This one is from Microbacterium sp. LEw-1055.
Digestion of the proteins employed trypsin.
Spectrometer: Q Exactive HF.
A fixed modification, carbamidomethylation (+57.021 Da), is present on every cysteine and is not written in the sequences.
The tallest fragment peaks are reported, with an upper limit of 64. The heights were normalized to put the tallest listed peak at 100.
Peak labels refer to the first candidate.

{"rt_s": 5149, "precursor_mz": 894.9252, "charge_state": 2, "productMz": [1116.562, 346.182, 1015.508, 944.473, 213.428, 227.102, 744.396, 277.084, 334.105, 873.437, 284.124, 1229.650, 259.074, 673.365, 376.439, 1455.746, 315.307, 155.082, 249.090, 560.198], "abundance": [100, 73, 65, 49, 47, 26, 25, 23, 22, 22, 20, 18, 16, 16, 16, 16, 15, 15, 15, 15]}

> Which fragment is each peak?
{"GP internal": 155.08, "PE internal": 227.10, "a(2)": 249.09, "b(2)-H2O": 259.07, "b(2)": 277.08, "EGP internal": 284.12, "b(3)": 334.11, "y(3)": 346.18, "b(5)": 560.20, "y(6)": 673.37, "y(7)": 744.40, "y(8)": 873.44, "y(9)": 944.47, "y(10)": 1015.51, "y(11)": 1116.56, "y(12)": 1229.65, "y(14)": 1455.75}

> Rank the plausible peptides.
M(ox)EGPEITAAEAVLDNGR, probability 99%